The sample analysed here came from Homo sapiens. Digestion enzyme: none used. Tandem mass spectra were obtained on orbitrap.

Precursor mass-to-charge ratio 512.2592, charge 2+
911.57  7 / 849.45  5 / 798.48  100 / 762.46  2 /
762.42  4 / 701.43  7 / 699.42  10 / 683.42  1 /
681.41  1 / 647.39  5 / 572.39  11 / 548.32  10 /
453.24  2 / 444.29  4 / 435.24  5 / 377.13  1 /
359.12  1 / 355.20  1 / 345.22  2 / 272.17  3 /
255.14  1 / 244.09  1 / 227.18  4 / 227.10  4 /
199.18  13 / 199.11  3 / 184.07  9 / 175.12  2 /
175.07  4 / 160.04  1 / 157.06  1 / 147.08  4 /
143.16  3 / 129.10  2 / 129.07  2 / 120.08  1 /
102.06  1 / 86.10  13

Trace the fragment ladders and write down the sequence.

Precursor record: m/z 512.2592 | charge 2+ | neutral mass 1022.504 Da.

The y series is read from the C-terminus and starts from water plus a proton (19.018):
y1 175.12: +156.10 = R
y2 272.17: +97.05 = P
y3 435.24: +163.07 = Y
y4 548.32: +113.08 = L/I
y5 647.39: +99.07 = V
y6 762.42: +115.03 = D
y7 849.45: +87.03 = S
Remainder from the last y ion to MH+: 174.06 = maybe A + C, or S + S; order not shown

From the N-terminus, the b series, with one proton (1.007) as its origin:
b2 175.07: +174.06 = maybe A + C, or S + S; order not shown
b4 377.13: +202.06 = maybe A + M, or C + V, or D + S; order not shown

Reading, N- to C-terminus: [gap 174.06]SDVLYPR (unresolved stretches are given as masses). Leu and Ile weigh the same, so both are written L.

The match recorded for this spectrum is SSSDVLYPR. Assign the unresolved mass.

- SS: calculated 174.064, observed 174.06
Its calculated mass is 1022.503 Da, and the precursor gives 1022.504.

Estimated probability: 0.99
Peak identities: imm L/I 86.10, a2 147.08, b2-H2O 157.06, b2 175.07, y1 175.12, b3-H2O 244.09, y2-NH3 255.14, y2 272.17, b4-H2O 359.12, b4 377.13, y3 435.24, y4 548.32, y5 647.39, y6 762.42, y7 849.45